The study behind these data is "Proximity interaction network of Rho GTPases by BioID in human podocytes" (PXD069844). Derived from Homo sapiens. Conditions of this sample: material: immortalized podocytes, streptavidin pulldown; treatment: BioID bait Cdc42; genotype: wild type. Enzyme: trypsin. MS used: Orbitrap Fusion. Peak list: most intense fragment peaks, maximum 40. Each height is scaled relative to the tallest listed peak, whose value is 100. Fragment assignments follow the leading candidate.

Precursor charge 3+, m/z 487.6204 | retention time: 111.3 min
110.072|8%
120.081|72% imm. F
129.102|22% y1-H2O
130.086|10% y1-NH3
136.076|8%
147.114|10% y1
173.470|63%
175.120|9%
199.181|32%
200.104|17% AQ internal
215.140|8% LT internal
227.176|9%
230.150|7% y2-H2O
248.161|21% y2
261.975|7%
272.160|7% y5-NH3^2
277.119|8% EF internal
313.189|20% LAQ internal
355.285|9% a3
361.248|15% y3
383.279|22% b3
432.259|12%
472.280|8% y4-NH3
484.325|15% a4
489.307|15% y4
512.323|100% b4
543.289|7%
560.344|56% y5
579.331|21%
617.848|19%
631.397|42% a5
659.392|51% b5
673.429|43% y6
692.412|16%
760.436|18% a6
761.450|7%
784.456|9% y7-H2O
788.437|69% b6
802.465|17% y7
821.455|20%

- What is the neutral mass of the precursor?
  1459.839 Da, obtained as 3 × (m/z − 1.00728).

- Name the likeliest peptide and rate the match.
  RLLEFELAQLTK
Confidence: 0.99
Probable second peptide in the scan: LIIGDKEIFGISR, 3+, precursor 487.62. Ions: y1 175.120, b2 227.176, y4 432.259, y5 579.331, y6 692.412, y7 821.455